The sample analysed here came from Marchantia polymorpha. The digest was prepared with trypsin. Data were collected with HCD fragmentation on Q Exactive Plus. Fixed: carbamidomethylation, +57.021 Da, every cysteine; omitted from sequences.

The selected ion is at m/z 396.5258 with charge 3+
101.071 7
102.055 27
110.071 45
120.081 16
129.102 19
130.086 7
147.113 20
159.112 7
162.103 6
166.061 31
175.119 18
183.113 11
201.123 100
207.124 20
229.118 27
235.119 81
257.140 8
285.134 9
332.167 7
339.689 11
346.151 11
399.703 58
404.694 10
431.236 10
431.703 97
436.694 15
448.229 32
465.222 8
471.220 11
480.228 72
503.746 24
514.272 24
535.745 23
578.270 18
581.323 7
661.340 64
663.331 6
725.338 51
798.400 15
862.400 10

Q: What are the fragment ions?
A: y1 +R 175.119; y3 +QQ 431.236; y4 +M[+15.9949] 578.270; y5 +F 725.338; y6 +H 862.400; y6^2 431.703; y7^2 +P 480.228; b2 +VE 229.118; y4-CH4SO 514.272; y5-CH4SO 661.340; y6-CH4SO 798.400; y6-CH4SO^2 399.703; y7-CH4SO^2 448.229; y8-H2O^2 535.745; a2 201.123; int(PH-CO) 207.124; int(PH) 235.119; int(HF-CO) 257.140; int(HF) 285.134; immonium Q 101.071; immonium E 102.055; immonium H 110.071; immonium F 120.081

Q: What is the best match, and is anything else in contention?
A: VEPHFM[+15.9949]QQR 99%

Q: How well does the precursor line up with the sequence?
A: The expected m/z is 396.5257, making the error +0.2 ppm.

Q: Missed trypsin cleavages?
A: No missed sites.

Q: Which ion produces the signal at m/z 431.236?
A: m/z 431.236 corresponds to y3, i.e. the last 3 residues (QQR), charge 1+.

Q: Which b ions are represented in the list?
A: b2.